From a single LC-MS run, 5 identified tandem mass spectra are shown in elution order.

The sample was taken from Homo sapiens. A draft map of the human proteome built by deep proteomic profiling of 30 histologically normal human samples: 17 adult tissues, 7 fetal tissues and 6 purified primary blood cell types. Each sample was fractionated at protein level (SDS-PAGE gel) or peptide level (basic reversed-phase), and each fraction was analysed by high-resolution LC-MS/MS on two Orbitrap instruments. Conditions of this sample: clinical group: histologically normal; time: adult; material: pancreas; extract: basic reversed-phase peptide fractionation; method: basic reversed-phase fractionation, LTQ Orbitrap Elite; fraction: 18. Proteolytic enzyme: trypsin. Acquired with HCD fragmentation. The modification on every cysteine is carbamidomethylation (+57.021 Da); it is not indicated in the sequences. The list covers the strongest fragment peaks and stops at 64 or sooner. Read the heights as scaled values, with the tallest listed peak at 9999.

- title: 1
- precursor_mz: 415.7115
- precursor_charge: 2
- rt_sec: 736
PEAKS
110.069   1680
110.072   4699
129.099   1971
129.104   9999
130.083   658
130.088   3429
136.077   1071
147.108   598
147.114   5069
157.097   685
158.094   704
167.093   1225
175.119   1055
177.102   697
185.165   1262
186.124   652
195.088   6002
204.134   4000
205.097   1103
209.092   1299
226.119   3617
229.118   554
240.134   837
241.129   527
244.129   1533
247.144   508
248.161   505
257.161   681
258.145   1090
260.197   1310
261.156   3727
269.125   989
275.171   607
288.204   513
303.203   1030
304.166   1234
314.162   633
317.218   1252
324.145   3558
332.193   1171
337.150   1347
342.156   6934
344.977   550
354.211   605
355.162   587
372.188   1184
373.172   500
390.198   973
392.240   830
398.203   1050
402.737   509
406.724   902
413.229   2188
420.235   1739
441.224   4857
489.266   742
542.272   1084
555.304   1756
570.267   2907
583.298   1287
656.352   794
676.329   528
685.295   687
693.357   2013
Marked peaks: {"147.114": "y1 +K", "261.156": "y2 +N", "390.198": "y3 +E", "489.266": "y4 +V", "693.357": "y6 +GF", "195.088": "b2 +HG", "342.156": "b3 +F", "441.224": "b4 +V", "570.267": "b5 +E", "129.104": "y1-H2O", "130.088": "y1-NH3", "244.129": "y2-NH3", "372.188": "y3-H2O", "373.172": "y3-NH3", "676.329": "y6-NH3", "324.145": "b3-H2O", "167.093": "a2", "314.162": "a3", "413.229": "a4", "542.272": "a5", "177.102": "int. GF-CO", "205.097": "int. GF", "229.118": "int. VE", "247.144": "int. FV", "304.166": "int. GFV", "110.072": "Imm-H"}
Call: HGFVENK
Est. probability: 90%
Other candidates: M[+15.9949]LHTAGGK (prob. 5%)
The fragments do not clearly separate these candidates.
Modifications: none | Intensity explained: 62% | Neutral mass: 829.408 Da

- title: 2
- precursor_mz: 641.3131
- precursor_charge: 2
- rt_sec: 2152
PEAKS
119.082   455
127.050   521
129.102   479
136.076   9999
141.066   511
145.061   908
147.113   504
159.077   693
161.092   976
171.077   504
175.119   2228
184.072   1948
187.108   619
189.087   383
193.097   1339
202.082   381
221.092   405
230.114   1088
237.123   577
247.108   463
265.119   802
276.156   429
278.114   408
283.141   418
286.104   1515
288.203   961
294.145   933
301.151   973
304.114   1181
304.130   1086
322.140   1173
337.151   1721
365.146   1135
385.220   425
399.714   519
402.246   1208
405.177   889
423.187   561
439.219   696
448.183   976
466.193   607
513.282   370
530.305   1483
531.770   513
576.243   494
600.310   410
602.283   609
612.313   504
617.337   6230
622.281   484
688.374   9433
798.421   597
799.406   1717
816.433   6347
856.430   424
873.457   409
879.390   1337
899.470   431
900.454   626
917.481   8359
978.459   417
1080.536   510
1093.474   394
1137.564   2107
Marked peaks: {"175.119": "y1 +R", "288.203": "y2 +I", "402.246": "y3 +N", "530.305": "y4 +Q", "617.337": "y5 +S", "688.374": "y6 +A", "816.433": "y7 +Q", "917.481": "y8 +T", "1080.536": "y9 +Y", "1137.564": "y10 +G", "145.061": "b1 +[+43.0058]-T", "202.082": "b2 +G", "365.146": "b3 +Y", "466.193": "b4 +T", "385.220": "y3-NH3", "513.282": "y4-NH3", "600.310": "y5-NH3", "798.421": "y7-H2O", "799.406": "y7-NH3", "399.714": "y7-H2O++", "899.470": "y8-H2O", "900.454": "y8-NH3", "531.770": "y9-H2O++", "184.072": "b2-H2O", "448.183": "b4-H2O", "576.243": "b5-H2O", "337.151": "a3", "141.066": "int. AS-H2O", "159.077": "int. AS", "193.097": "int. GY-CO", "221.092": "int. GY", "230.114": "int. TQ", "237.123": "int. YT-CO", "247.108": "int. YT-H2O", "265.119": "int. YT", "283.141": "int. TQA-H2O", "301.151": "int. TQA", "304.130": "int. GYT-H2O", "322.140": "int. GYT", "136.076": "Imm-Y"}
Call: [+43.0058]-TGYTQASQNIR
Est. probability: 99%
Modifications: carbamylation on the N-terminus | Intensity explained: 82% | Neutral mass: 1280.612 Da

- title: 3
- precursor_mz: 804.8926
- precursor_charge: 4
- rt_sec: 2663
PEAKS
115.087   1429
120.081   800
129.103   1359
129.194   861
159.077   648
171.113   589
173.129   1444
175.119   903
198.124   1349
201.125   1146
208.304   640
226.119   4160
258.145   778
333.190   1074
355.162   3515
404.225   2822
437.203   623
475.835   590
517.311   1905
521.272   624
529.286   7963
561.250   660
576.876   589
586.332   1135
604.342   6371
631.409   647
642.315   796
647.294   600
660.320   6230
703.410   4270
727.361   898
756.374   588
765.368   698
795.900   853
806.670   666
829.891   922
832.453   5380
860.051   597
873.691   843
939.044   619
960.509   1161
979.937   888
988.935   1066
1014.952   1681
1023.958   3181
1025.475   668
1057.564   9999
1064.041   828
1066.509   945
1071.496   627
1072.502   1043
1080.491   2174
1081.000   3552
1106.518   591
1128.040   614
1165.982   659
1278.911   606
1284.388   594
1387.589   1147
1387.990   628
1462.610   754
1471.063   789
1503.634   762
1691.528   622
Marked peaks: {"175.119": "y1 +R", "333.190": "y3 +AS", "404.225": "y4 +A", "517.311": "y5 +I", "604.342": "y6 +S", "703.410": "y7 +V", "832.453": "y8 +E", "960.509": "y9 +Q", "1057.564": "y10 +P", "529.286": "y10++", "201.125": "b2 +VT", "660.320": "b6", "765.368": "b13++", "829.891": "b14++ +E", "1023.958": "b18++", "1080.491": "b19++ +L", "586.332": "y6-H2O", "642.315": "b6-H2O", "1014.952": "b18-H2O++", "1071.496": "b19-H2O++", "173.129": "a2", "159.077": "int. SA", "198.124": "int. PQ-CO", "226.119": "int. PQ", "258.145": "int. KE", "355.162": "int. PQE", "1081.000": "b19++ isotope"}
Call: VTTDKDPKEEKEEEDDSALPQEVSIAASR
Est. probability: 99%
Modifications: none | Intensity explained: 73% | Neutral mass: 3215.541 Da

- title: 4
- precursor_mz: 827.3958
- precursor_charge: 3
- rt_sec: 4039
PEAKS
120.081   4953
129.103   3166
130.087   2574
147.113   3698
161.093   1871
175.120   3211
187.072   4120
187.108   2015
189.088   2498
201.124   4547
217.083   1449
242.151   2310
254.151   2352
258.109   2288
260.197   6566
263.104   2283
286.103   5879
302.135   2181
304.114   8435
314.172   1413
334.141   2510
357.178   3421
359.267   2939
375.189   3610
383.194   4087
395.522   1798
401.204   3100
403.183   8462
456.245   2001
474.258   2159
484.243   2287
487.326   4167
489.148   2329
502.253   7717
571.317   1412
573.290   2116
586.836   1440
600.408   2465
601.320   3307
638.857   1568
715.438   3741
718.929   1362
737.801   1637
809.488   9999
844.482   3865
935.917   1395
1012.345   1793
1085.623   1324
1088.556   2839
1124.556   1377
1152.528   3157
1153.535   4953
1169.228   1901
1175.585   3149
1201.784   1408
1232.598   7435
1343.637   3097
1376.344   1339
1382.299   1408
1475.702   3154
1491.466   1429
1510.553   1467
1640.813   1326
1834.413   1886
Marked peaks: {"147.113": "y1 +K", "260.197": "y2 +L", "359.267": "y3 +V", "487.326": "y4 +Q", "600.408": "y5 +I", "715.438": "y6 +N[+0.9840]", "844.482": "y7 +E", "1088.556": "y9 +DE", "1175.585": "y10 +S", "1232.598": "y11 +G", "1475.702": "y13 +DQ", "189.088": "b2 +TS", "304.114": "b3 +D", "403.183": "b4 +V", "502.253": "b5 +V", "601.320": "b6 +V", "129.103": "y1-H2O", "130.087": "y1-NH3", "1343.637": "y12-NH3", "286.103": "b3-H2O", "484.243": "b5-H2O", "161.093": "a2", "375.189": "a4", "474.258": "a5", "187.072": "int. GE", "242.151": "int. IQ", "258.109": "int. AGE", "263.104": "int. FD", "302.135": "int. SDV", "314.172": "int. DVV", "334.141": "int. GEF", "357.178": "int. N[+0.9840]IQ", "401.204": "int. SDVV", "456.245": "int. N[+0.9840]IQV", "489.148": "int. DEEN[+0.9840]", "120.081": "Imm-F"}
Call: TSDVVVAGEFDQGSDEEN[+0.9840]IQVLK
Est. probability: 99%
Modifications: deamidation on N18 | Intensity explained: 67% | Neutral mass: 2479.166 Da

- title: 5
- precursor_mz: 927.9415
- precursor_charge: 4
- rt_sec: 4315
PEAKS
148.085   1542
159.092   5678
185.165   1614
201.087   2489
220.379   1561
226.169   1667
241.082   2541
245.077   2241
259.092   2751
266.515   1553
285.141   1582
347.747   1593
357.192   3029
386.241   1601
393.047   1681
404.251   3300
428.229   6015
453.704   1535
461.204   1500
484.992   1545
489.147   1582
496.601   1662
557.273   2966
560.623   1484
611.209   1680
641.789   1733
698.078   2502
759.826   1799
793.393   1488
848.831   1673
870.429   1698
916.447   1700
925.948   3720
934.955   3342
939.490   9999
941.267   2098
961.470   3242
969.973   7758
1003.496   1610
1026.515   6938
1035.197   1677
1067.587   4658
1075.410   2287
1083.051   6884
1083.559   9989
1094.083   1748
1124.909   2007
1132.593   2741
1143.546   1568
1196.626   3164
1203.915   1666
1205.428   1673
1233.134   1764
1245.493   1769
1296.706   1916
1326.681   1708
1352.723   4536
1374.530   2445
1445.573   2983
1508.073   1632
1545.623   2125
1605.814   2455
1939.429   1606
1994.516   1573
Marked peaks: {"404.251": "y4", "939.490": "y9", "1067.587": "y10 +K", "1196.626": "y11 +E", "1352.723": "y13 +GV", "870.429": "y16++ +EEE", "969.973": "y18++ +AQ", "1026.515": "y19++ +L", "1083.051": "y20++ +I", "1132.593": "y21++ +V", "357.192": "b3 +VAW", "428.229": "b4 +A", "557.273": "b5 +E", "1245.493": "b11", "1374.530": "b12 +E", "1445.573": "b13 +A", "386.241": "y4-H2O", "925.948": "y17-NH3++", "961.470": "y18-NH3++", "201.087": "int. AE", "241.082": "int. EE-H2O", "245.077": "int. DE", "259.092": "int. EE", "489.147": "int. DEN[+0.9840]E", "159.092": "Imm-W", "1083.559": "y20++ isotope"}
Call: VAWAEADEN[+0.9840]EEEAVILAQEEEGVEKPAETHLSGK
Est. probability: 90%
Modifications: deamidation on N9 | Intensity explained: 61% | Neutral mass: 3707.737 Da